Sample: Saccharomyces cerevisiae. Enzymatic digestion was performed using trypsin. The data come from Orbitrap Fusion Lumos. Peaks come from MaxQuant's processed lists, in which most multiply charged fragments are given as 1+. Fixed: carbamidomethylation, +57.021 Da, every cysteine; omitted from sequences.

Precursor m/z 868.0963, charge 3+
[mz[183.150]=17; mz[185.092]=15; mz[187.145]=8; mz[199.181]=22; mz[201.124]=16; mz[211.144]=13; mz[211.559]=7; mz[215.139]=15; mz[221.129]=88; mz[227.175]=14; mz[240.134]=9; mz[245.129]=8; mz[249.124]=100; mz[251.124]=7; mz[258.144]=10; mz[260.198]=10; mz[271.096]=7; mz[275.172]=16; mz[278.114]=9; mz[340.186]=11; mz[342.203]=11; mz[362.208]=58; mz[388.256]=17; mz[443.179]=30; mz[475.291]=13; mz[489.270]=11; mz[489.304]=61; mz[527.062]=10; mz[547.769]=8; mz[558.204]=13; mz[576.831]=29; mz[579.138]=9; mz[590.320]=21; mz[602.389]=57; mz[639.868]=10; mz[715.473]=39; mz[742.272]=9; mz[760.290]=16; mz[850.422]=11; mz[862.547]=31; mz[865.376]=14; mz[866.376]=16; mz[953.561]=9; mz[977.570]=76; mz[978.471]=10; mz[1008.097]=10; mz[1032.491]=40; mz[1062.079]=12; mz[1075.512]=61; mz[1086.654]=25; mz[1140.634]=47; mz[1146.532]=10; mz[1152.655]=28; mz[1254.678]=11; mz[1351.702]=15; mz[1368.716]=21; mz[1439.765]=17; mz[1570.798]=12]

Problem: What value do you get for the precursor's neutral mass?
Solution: Taking the proton mass 1.00728 off the m/z and then multiplying by 3 gives 2601.267 Da.

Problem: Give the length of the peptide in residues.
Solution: It has 22 residues.

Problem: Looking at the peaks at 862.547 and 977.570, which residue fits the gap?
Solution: The gap amounts to 115.023; the matching residue is aspartate (D) at residue mass 115.027.

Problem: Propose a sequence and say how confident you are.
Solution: TFLIDPSEEMANNYDFLLTLQK [very high, 99%]

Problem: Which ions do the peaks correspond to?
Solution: 185.09: int. PS, 187.15: int. LT-CO, 199.18: int. LI-CO, 215.14: int. LT, 221.13: a2, 227.18: int. LI, 249.12: b2, 258.14: y2-NH3, 275.17: y2, 278.11: int. NY, 342.20: int. LID, 362.21: b3, 388.26: y3, 443.18: int. PSEE, 475.29: b4, 489.27: int. FLID, 489.30: y4, 590.32: b5, 602.39: y5, 715.47: y6, 850.42: y14 2+, 862.55: y7, 977.57: y8, 1032.49: b9, 1140.63: y9, 1254.68: y10, 1351.70: y11-NH3, 1368.72: y11, 1439.77: y12, 1570.80: y13

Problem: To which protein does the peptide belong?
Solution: FACT complex subunit SPT16 (SPT16, P32558), residues 304 to 325.

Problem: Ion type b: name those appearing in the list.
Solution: b2, b3, b4, b5 and b9.

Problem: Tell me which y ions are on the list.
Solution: y2, y3, y4, y5, y6, y7, y8, y9, y10, y11, y12, y13 and y14.